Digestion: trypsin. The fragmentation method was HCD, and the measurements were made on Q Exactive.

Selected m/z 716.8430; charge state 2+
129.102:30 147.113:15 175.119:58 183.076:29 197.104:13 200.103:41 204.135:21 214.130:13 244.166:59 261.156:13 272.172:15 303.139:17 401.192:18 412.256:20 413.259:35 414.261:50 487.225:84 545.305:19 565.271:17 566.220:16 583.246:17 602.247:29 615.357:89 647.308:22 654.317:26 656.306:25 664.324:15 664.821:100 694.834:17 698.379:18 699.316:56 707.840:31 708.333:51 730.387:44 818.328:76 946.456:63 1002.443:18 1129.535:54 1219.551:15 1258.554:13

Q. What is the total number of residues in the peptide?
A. Its length is 13 residues.

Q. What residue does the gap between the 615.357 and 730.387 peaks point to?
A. The interval measures 115.030 and matches aspartate (D), residue mass 115.027.

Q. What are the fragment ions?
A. 175.119 [y1 +R] | 615.357 [y5] | 730.387 [y6 +D] | 946.456 [y8 +SE] | 1219.551 [y11 +GTD] | 214.130 [b2 +GR] | 487.225 [b5 +GTD] | 818.328 [b8 +SED] | 1002.443 [b10 +AI] | 1258.554 [b12 +QQ] | 197.104 [b2-17] | 707.840 [precursor-18^2] | 708.333 [precursor-17^2]

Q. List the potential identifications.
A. GRGTDSEDAIQQR
Est. probability: 0.99

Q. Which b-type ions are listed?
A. b2, b5, b8, b10 and b12.

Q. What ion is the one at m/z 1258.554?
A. mz=1258.554; ion=b12; description=the first 12 residues (GRGTDSEDAIQQ), charge 1+